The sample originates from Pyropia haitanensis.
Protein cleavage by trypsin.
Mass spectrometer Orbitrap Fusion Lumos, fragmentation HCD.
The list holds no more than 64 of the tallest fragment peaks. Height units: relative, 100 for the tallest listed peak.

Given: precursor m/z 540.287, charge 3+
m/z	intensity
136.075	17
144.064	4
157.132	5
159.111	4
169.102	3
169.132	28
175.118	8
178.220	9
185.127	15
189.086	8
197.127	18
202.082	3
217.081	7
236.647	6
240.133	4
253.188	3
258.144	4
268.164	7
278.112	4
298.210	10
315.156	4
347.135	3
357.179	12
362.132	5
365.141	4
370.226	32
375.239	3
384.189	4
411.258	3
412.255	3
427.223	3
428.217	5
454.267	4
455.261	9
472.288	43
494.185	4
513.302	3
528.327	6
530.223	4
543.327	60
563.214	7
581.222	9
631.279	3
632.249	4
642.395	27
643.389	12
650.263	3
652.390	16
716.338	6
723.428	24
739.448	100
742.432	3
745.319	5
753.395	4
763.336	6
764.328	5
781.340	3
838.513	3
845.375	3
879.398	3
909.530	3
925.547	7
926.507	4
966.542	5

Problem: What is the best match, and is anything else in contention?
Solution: DTYNSLSVPVAPTVR (confidence 0.99)

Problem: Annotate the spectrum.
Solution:
136.08 imm(Y)
169.13 int. VP-CO
175.12 y1+
189.09 a2+
197.13 int. VP
202.08 int. NS
217.08 b2+
236.65 y4++
268.16 int. PVA
278.11 int. YN
362.13 b3-H2O+
370.23 y7++
375.24 y3+
454.27 y9-H2O++
455.26 y4-NH3+
472.29 y4+
494.19 b4+
543.33 y5+
563.21 b5-H2O+
581.22 b5+
642.40 y6+
739.45 y7+
763.34 b7-H2O+
781.34 b7+
838.51 y8+
925.55 y9+